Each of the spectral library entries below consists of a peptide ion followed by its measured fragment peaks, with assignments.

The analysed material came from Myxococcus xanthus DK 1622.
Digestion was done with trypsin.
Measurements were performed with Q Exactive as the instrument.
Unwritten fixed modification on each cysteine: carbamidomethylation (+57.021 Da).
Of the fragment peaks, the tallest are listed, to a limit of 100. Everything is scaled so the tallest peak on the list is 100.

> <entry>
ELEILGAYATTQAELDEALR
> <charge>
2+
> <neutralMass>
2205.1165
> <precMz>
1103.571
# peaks
* 175.119 (17) <y1>
* 197.129 (15)
* 213.087 (4)
* 215.101 (5)
* 215.139 (16) <a2>
* 225.123 (15) <b2-18>
* 226.119 (26)
* 227.102 (11)
* 227.176 (5) <internal-IL>
* 227.365 (3)
* 242.151 (4) <internal-LGA>
* 243.110 (5)
* 243.133 (45) <b2>
* 244.165 (4)
* 263.139 (85)
* 284.161 (4)
* 288.204 (4) <y2>
* 298.140 (5)
* 312.166 (4)
* 323.135 (5)
* 326.173 (4)
* 327.168 (4)
* 340.160 (55)
* 343.127 (9)
* 343.162 (24)
* 354.167 (23) <b3-18>
* 355.235 (4) <internal-ILGA>
* 356.218 (15) <internal-LEI>
* 359.170 (3)
* 359.240 (10) <y3>
* 360.156 (22)
* 371.191 (5)
* 372.176 (65) <b3>
* 374.171 (15)
* 377.181 (26)
* 411.222 (11)
* 414.198 (41)
* 431.231 (3)
* 439.256 (6)
* 440.249 (5)
* 445.208 (10)
* 457.267 (4) <a4>
* 467.251 (15) <b4-18>
* 484.274 (5)
* 485.261 (28) <b4>
* 487.254 (5)
* 488.282 (19) <y4>
* 500.236 (3)
* 503.223 (14)
* 530.296 (13)
* 542.281 (4)
* 543.268 (4)
* 556.281 (3)
* 558.294 (18)
* 585.267 (10)
* 602.293 (49)
* 613.314 (14)
* 637.356 (5) <b6-18>
* 655.369 (4) <b6>
* 708.388 (4) <b7-18>
* 714.339 (3)
* 716.393 (10) <y6>
* 726.405 (11) <b7>
* 728.317 (3)
* 765.359 (14)
* 776.373 (9)
* 845.438 (13) <y7>
* 884.410 (10)
* 889.474 (5) <b8>
* 897.465 (4)
* 913.531 (10)
* 916.471 (22) <y8>
* 955.445 (4)
* 960.493 (4) <b9>
* 968.511 (5)
* 987.495 (4)
* 1027.527 (4)
* 1029.454 (5)
* 1044.535 (17) <y9>
* 1047.467 (11)
* 1145.582 (27) <y10>
* 1170.556 (4)
* 1215.642 (5)
* 1246.628 (59) <y11>
* 1317.667 (70) <y12>
* 1381.770 (5)
* 1382.764 (5)
* 1441.678 (11)
* 1480.728 (71) <y13>
* 1482.862 (4)
* 1551.764 (27) <y14>
* 1590.786 (4) <y15-18>
* 1591.809 (5)
* 1604.757 (10)
* 1605.783 (4)
* 1608.786 (100) <y15>
* 1680.957 (48)
* 1721.876 (38) <y16>
* 1722.858 (22)
* 1746.865 (4)
Confidence in the match: 99%

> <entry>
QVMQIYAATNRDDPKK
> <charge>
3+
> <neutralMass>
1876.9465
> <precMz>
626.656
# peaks
* 129.066 (2)
* 129.102 (40) <y1-18>
* 130.086 (11) <y1-17>
* 136.076 (17) <imm(Y)>
* 138.091 (6)
* 147.113 (20) <y1>
* 149.074 (6)
* 155.081 (2)
* 155.118 (6)
* 157.109 (1)
* 172.108 (2)
* 175.119 (13)
* 182.129 (20)
* 183.113 (30)
* 185.166 (9)
* 189.086 (1)
* 197.129 (2)
* 200.139 (40) <a2>
* 210.124 (15) <b2-18>
* 211.108 (3) <b2-17>
* 213.160 (5)
* 214.156 (5) <internal-QI-28>
* 226.155 (46) <internal-PK>
* 228.134 (15) <b2>
* 230.113 (2)
* 235.108 (2) <internal-YA>
* 240.134 (2)
* 242.149 (2) <internal-QI>
* 243.080 (2)
* 244.166 (6)
* 249.160 (2) <internal-IY-28>
* 255.146 (1)
* 257.198 (5) <y2-18>
* 258.144 (2)
* 260.106 (31) <internal-MQ>
* 275.208 (8) <y2>
* 277.154 (2) <internal-IY>
* 339.165 (5)
* 341.166 (2) <b3-18>
* 342.148 (15) <b3-17>
* 354.250 (6) <y3-18>
* 359.176 (8) <b3>
* 372.261 (100) <y3>
* 373.192 (4) <internal-MQI>
* 388.188 (2)
* 425.251 (15)
* 469.222 (6) <b4-18>
* 470.206 (8) <b4-17>
* 522.775 (2) <y9^2>
* 558.293 (5) <y10^2>
* 565.769 (2)
* 582.307 (6) <b5-18>
* 583.297 (5)
* 602.261 (2)
* 617.309 (6)
* 620.652 (9) <prec-18^3>
* 639.825 (14) <y11^2>
* 673.282 (8)
* 674.297 (2)
* 696.365 (14) <y12^2>
* 734.393 (7)
* 735.412 (2)
* 737.382 (3)
* 744.328 (12)
* 744.849 (37) <b13-18^2>
* 751.375 (2)
* 751.883 (7) <y13-17^2>
* 760.398 (11) <y13^2>
* 825.922 (9) <y14^2>
* 827.404 (2)
* 838.422 (2)
* 857.922 (2) <b15-17^2>
* 898.441 (5)
* 907.390 (32)
* 969.470 (2)
* 1020.474 (18)
* 1039.530 (2)
* 1044.541 (3) <y9>
* 1115.571 (6) <y10>
* 1131.508 (7)
* 1132.538 (8)
* 1148.538 (8)
* 1278.645 (5) <y11>
* 1279.576 (22)
Confidence in the match: 99%